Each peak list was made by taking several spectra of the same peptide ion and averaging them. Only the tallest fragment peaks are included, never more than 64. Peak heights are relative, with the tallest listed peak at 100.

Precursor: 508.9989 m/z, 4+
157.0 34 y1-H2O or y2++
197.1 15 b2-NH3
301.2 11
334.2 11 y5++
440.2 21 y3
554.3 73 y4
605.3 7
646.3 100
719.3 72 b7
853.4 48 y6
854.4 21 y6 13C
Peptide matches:
1. GRFVSGDEFANWLNQHR | fairly high
PTMs: none; Molecular formula: C90H129N29O26; Cleavages seen: 5 of 16; Organism: Escherichia coli

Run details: Organism of origin: Escherichia coli. Fragmentation mode: HCD. Fragments were measured at unit resolution, so match them within 0.5 m/z.